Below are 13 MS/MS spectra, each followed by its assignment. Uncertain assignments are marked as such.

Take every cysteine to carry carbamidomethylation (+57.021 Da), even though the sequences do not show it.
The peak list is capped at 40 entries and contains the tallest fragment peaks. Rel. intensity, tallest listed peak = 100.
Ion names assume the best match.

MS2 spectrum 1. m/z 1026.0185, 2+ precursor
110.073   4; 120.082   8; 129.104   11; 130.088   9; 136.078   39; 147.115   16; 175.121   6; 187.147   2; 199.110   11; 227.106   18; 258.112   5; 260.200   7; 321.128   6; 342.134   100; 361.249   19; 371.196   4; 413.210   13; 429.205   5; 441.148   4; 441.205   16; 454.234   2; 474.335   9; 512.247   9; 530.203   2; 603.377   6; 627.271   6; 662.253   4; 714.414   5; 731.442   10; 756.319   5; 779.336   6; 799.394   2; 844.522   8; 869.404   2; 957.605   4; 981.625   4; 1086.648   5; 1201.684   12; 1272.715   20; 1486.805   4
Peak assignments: 342.134 internal PED; 136.078 imm(Y); 1272.715 y(11); 361.249 y(3); 227.106 internal PE; 441.205 internal PEDV; 147.115 y(1); 1201.684 y(10); 129.104 y(1)-H2O; 199.110 internal PE-CO; 731.442 y(6); 130.088 y(1)-NH3; 474.335 y(4); 120.082 imm(F); 844.522 y(7); 260.200 y(2); 603.377 y(5); 627.271 internal PEDVAD; 321.128 b(2)-H2O; 779.336 b(6); 1086.648 y(9); 429.205 internal ADEL; 258.112 internal QE; 714.414 y(6)-NH3; 1486.805 y(13); 662.253 b(5)-H2O; 371.196 internal IQE; 957.605 y(8)
Interpretation: (fo)-FYPEDVADELIQEITLK - 80%

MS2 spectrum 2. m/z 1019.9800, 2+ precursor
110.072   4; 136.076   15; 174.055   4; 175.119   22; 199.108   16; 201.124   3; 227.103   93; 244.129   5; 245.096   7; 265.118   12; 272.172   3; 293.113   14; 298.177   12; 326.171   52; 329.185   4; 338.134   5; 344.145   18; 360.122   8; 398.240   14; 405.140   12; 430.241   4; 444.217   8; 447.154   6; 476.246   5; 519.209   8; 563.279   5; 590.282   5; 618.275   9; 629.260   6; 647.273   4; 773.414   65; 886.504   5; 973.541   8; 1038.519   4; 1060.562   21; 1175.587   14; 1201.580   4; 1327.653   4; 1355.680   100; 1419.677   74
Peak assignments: 1355.680 y(13)-CH4SO; 227.103 internal EP; 1419.677 y(13); 773.414 y(7); 326.171 internal PEV; 175.119 y(1); 1060.562 y(10); 199.108 internal EP-CO; 136.076 imm(Y); 1175.587 y(11); 293.113 b(2); 298.177 internal SIP; 265.118 a(2); 618.275 b(5); 360.122 internal PM(ox)D; 519.209 b(4); 245.096 internal PM(ox); 447.154 internal PM(ox)DS; 563.279 y(5); 886.504 y(8); 590.282 a(5); 476.246 y(4); 647.273 internal PM(ox)DSSI; 201.124 internal SI
Interpretation: YEPEVPM(ox)DSSIPLSSVDR at M+2 - 95%
Bond coverage: 10 of 17
Order not fixed by the main ion series: Y1-E2, P3-E4, P6-M7, P12-L13, S15-D17

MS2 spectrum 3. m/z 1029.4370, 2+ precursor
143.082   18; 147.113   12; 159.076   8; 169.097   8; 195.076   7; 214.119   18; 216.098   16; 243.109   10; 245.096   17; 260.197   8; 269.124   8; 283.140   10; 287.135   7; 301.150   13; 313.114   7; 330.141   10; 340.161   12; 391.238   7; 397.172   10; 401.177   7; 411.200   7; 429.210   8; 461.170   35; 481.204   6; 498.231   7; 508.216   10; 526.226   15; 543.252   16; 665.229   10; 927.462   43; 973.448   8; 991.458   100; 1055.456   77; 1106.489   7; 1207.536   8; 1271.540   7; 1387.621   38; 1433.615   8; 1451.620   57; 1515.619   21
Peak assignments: 1055.456 y(9); 1451.620 y(13)-CH4SO; 461.170 internal PM(ox)TD; 1515.619 y(13); 214.119 b(3); 143.082 b(2); 543.252 b(6); 526.226 b(6)-NH3; 301.150 b(4); 147.113 y(1); 340.161 internal QNP; 330.141 internal SQN; 283.140 b(4)-H2O; 665.229 internal PGMM(diox)TD; 260.197 y(2); 429.210 b(5); 269.124 internal ASQ-H2O; 411.200 b(5)-H2O; 287.135 internal ASQ; 1271.540 y(11); 391.238 y(3); 401.177 internal ASQN
Interpretation: AAASQNPM(ox)TDPGMM(diox)TDMLK - 50% / AAASQNPM(ox)TDPGM(diox)MTDMLK - 35%
Too few site-determining ions to place the modification firmly.

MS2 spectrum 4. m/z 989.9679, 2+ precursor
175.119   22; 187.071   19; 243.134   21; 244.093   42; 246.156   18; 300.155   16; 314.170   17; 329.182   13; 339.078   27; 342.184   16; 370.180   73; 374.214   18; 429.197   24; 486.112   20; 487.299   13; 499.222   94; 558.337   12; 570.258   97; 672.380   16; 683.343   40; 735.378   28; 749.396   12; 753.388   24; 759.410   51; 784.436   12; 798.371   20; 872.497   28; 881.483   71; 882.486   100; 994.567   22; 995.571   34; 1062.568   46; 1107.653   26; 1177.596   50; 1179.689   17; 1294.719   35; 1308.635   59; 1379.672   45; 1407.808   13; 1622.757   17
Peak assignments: 1308.635 y(11); 759.410 y(7); 1177.596 y(10); 1062.568 y(9); 1379.672 y(12); 244.093 b(3); 872.497 y(8); 175.119 y(1); 187.071 b(2); 374.214 y(3); 246.156 y(2); 1622.757 y(14); 300.155 internal EGL; 672.380 y(6); 487.299 y(4); 558.337 y(5)
Interpretation: GEGLDQAMDW(kyn)LSNALQAR - 90%
Bond coverage: 15 of 17
Source protein: ADP-ribosylation factor-like protein 1 (LOC118263374, A0A9R0CW47)
Order not fixed by the main ion series: G1-E2, D5-Q6

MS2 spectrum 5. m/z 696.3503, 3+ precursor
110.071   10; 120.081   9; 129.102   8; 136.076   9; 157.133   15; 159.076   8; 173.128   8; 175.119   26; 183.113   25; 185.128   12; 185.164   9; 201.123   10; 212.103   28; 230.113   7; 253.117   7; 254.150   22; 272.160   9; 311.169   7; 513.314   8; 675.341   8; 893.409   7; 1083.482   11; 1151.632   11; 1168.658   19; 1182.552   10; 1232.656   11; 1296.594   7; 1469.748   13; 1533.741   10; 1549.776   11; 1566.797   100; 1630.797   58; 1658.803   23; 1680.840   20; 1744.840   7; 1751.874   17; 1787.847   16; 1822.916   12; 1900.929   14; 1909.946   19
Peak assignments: 1566.797 y(13)-CH4SO; 1630.797 y(13); 212.103 internal SAA-H2O; 175.119 y(1); 183.113 b(2)-H2O; 254.150 b(3)-H2O; 1680.840 y(14)-CH4SO; 1168.658 y(9)-CH4SO; 1909.946 y(17)-CH4SO; 1751.874 y(15)-CH4SO; 1469.748 y(12)-CH4SO; 1822.916 y(16)-CH4SO; 1232.656 y(9); 201.123 b(2); 1533.741 y(12); 272.160 b(3); 173.128 a(2); 513.314 y(4); 1744.840 y(14); 230.113 internal SAA
Interpretation: ISAANPGEDW(diox)M(ox)VVRPLQR - 35%

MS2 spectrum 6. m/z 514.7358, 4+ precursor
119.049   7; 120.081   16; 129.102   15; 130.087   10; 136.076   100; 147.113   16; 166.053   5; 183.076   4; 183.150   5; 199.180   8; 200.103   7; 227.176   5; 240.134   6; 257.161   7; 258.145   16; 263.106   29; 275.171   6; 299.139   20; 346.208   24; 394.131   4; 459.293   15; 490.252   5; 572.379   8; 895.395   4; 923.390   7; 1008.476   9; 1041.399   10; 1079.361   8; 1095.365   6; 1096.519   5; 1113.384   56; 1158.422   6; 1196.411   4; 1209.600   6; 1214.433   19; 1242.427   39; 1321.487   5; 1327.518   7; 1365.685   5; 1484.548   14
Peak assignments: no assignments
Interpretation: unidentified

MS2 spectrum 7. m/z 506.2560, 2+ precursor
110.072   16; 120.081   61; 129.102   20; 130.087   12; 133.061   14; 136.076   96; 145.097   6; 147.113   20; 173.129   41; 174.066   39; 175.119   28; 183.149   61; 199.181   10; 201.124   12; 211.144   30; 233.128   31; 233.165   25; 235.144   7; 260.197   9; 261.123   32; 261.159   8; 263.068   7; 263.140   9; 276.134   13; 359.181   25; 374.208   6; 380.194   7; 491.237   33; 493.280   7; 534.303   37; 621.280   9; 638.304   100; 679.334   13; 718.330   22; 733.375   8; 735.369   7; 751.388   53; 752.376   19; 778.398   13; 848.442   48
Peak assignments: 638.304 y(5); 136.076 imm(Y); 120.081 imm(F); 183.149 internal PL-CO; 751.388 y(6); 848.442 y(7); 491.237 y(4); 261.123 b(2); 233.128 a(2); 211.144 internal PL; 175.119 y(1); 359.181 y(2)-H2O; 233.165 internal LF-CO; 621.280 y(5)-NH3; 261.159 internal LF; 374.208 b(3)
Interpretation: YPLFGGW(ox)R - 70%

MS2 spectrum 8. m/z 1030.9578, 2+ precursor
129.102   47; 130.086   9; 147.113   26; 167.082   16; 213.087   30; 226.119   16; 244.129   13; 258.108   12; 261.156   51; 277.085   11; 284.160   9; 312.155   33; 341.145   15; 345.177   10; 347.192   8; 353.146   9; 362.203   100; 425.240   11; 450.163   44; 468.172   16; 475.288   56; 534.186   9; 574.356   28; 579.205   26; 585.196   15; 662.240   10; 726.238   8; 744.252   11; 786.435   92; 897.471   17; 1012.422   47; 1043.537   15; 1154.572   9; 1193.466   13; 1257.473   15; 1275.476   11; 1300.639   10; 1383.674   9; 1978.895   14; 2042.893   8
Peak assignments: 362.203 y(3); 786.435 y(7); 475.288 y(4); 261.156 y(2); 129.102 y(1)-H2O; 312.155 internal PDV; 213.087 internal PD; 574.356 y(5); 147.113 y(1); 897.471 y(8)-NH3; 226.119 internal QP; 468.172 b(5)-NH3; 341.145 internal QPD; 1257.473 b(11)-H2O; 1043.537 y(9); 244.129 y(2)-NH3; 258.108 internal EQ; 425.240 internal PDVI; 277.085 internal EM(ox); 1275.476 b(11); 744.252 b(7)-NH3; 1300.639 y(11); 345.177 y(3)-NH3; 1154.572 y(10)-NH3; 130.086 y(1)-NH3; 1383.674 y(12)-CH4SO; 534.186 internal EM(ox)EQ
Interpretation: QN(deam)GPSEM(ox)EQEQPDVITNK - 85%
Bond coverage: 8 of 17
Source protein: Vacuolar protein sorting-associated protein 26 (LOC118277035, A0A2H1WUD2)
Order not fixed by the main ion series: Q1-M7, E8-Q9, E10-Q11, P12-D13

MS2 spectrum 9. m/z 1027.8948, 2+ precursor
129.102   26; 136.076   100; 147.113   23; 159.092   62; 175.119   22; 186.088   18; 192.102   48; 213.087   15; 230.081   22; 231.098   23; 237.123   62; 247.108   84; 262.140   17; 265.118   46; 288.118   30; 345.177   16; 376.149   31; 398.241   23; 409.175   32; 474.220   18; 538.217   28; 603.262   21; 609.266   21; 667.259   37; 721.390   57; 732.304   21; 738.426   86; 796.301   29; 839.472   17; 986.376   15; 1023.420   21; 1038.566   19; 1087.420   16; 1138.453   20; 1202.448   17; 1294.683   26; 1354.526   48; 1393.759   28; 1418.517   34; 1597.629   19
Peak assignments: 136.076 imm(Y); 247.108 b(2)-H2O; 237.123 a(2); 159.092 imm(W); 1354.526 y(11)-CH4SO; 265.118 b(2); 667.259 y(5); 1418.517 y(11); 409.175 y(3); 376.149 b(3)-H2O; 288.118 internal TEG; 796.301 y(6); 538.217 y(4); 129.102 y(1)-H2O; 147.113 y(1); 231.098 internal TE; 1023.420 y(8)-CH4SO; 603.262 y(5)-CH4SO; 732.304 y(6)-CH4SO; 1138.453 y(9)-CH4SO; 1597.629 y(13)-CH4SO; 474.220 y(4)-CH4SO; 262.140 y(2); 1202.448 y(9); 1087.420 y(8); 345.177 y(3)-CH4SO; 986.376 y(7); 213.087 internal TE-H2O
Interpretation: YTEGWSEDTW(kyn)EEEM(ox)DK - 90%
Bond coverage: 11 of 15
Order not fixed by the main ion series: Y1-T2, E3-W5, S6-E7

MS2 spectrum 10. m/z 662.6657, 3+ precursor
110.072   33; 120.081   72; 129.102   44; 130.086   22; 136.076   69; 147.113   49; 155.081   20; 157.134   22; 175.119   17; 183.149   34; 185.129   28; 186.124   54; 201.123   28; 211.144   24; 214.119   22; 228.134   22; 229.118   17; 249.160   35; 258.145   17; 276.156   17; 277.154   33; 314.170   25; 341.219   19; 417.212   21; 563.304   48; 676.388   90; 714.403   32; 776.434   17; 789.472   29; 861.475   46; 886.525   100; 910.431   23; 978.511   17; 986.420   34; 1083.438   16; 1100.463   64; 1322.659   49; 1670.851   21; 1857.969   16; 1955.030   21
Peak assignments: 886.525 y(8); 676.388 y(6); 136.076 imm(Y); 1100.463 b(9); 147.113 y(1); 563.304 y(5); 129.102 y(1)-H2O; 249.160 a(2); 986.420 b(8); 183.149 internal PL-CO; 110.072 imm(H); 277.154 b(2); 789.472 y(7); 201.123 internal LS; 314.170 b(5) 2+; 211.144 internal PL; 130.086 y(1)-NH3; 276.156 y(2); 258.145 y(2)-H2O; 1083.438 b(9)-NH3
Interpretation: YIVHNDEN(deam)NPLLSSLEK - 55% / YIVHN(deam)DENNPLLSSLEK - 35%
Too few site-determining ions to place the modification firmly.
Source protein: ADP-dependent glucokinase (LOC118267510, A0A2H1VZG5)

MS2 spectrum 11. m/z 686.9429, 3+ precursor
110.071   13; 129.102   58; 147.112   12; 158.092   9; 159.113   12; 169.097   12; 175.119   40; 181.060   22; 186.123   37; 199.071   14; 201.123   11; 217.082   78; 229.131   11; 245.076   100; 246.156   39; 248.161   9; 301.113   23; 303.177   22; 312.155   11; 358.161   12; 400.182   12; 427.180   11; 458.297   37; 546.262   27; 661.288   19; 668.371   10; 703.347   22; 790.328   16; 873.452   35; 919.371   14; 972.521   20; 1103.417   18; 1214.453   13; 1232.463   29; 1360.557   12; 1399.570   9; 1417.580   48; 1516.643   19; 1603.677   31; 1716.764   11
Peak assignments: 245.076 b(2); 217.082 a(2); 1417.580 y(13)-H3PO4; 175.119 y(1); 246.156 y(2); 186.123 internal GK; 1603.677 y(15)-H3PO4; 1232.463 y(11)-H3PO4; 546.262 y(5); 301.113 internal NEG; 303.177 y(3); 661.288 y(6); 1516.643 y(14)-H3PO4; 1103.417 y(10)-H3PO4; 790.328 y(7); 919.371 y(8); 358.161 b(3); 1360.557 y(12)-H3PO4; 229.131 y(2)-NH3; 201.123 internal LS; 427.180 b(4)-H2O; 1716.764 y(16)-H3PO4; 158.092 y(1)-NH3
Interpretation: DELSVGKES(ph)DEEDNEGAR - 95%
Bond coverage: 9 of 17
Order not fixed by the main ion series: D1-E2, S4-D10, N14-E15

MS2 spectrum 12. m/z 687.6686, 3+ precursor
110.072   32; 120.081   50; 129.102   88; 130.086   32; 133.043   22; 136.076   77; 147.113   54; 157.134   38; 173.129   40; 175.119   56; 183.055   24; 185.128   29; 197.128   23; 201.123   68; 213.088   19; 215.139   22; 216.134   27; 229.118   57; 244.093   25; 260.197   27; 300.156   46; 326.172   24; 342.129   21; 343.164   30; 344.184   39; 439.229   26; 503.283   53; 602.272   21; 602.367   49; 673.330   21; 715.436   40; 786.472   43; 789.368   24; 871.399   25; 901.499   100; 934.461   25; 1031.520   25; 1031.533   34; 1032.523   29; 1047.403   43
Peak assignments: 901.499 y(8); 129.102 y(1)-H2O; 147.113 y(1); 503.283 y(4); 300.156 internal AID; 786.472 y(7); 715.436 y(6); 130.086 y(1)-NH3; 343.164 internal VDQ; 260.197 y(2); 216.134 b(2); 244.093 internal N(deam)GA; 133.043 imm(C(cam))
Interpretation: SKQN(deam)GADCGGAIDAIVDQIK - 90%
Bond coverage: 7 of 19
Order not fixed by the main ion series: S1-K2, Q3-I12, I15-V16, D17-Q18

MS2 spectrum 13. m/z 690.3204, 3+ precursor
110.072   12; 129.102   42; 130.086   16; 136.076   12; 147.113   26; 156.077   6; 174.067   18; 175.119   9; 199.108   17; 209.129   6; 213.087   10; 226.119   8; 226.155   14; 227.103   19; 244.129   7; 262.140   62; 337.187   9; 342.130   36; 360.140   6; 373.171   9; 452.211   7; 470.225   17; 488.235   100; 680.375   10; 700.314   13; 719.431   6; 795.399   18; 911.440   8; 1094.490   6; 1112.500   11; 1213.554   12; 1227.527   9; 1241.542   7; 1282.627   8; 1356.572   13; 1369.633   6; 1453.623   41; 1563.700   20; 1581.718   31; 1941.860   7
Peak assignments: 488.235 y(4); 262.140 y(2); 129.102 y(1)-H2O; 342.130 internal PED; 1581.718 b(13); 147.113 y(1); 1563.700 b(13)-H2O; 227.103 b(4)-NH3 2+; 470.225 b(4); 199.108 internal PT; 130.086 y(1)-NH3; 226.155 b(2); 700.314 y(6); 213.087 internal PD; 373.171 y(3)-H2O; 337.187 b(3)-H2O; 1282.627 y(11); 452.211 b(4)-H2O; 244.129 y(2)-H2O; 209.129 b(2)-NH3; 1369.633 b(11)
Interpretation: KPEDW(ox)DDRPTIPDPEDK - 35%

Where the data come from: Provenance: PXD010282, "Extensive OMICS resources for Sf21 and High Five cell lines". Species listed for the study: Spodoptera frugiperda and Trichoplusia ni. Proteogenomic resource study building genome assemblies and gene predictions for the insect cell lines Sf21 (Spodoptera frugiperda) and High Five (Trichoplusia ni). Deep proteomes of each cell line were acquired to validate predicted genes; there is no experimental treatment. The enzyme used for digestion was trypsin. Note that fragments of known charge are reported as if singly charged.